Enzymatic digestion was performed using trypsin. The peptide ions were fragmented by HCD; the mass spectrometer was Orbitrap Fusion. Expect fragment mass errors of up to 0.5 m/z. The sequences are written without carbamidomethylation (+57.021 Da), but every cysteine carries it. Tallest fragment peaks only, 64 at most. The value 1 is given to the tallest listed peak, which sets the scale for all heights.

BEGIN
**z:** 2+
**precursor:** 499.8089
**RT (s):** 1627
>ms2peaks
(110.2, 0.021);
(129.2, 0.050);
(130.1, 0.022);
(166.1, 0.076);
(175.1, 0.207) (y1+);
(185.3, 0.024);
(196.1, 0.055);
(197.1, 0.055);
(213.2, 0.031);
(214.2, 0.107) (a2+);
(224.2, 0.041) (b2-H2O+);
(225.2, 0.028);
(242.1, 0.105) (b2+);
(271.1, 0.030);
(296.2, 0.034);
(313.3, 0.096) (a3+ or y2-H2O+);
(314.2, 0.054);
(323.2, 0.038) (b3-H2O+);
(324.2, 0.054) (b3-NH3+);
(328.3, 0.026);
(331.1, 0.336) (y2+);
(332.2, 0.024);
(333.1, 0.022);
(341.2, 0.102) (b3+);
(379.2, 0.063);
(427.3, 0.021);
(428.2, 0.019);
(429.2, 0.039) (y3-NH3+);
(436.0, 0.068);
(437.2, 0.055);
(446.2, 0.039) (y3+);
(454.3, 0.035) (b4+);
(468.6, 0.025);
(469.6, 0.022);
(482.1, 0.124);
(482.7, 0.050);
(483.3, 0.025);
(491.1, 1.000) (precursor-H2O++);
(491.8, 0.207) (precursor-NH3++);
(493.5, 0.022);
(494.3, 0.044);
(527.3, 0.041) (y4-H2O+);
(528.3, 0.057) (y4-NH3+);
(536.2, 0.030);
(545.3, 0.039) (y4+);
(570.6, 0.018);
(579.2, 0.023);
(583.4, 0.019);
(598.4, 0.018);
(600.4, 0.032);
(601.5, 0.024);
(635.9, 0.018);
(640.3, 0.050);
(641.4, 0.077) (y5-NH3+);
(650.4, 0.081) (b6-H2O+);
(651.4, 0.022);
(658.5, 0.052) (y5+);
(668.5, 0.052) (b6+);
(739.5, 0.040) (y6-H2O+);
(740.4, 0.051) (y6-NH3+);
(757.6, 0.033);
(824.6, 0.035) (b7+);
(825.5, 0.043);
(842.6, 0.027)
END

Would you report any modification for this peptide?
No, there is none to report.

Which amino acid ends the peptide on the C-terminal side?
R, that is, arginine.

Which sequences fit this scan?
QLVLVDRR (secure)

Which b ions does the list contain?
b2, b3, b4, b6 and b7.

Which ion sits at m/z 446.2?
m/z 446.2 represents y3+, namely the last 3 residues (DRR), charge 1+.

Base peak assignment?
The signal at m/z 491.1 corresponds to precursor-H2O++, namely the whole peptide after loss of water.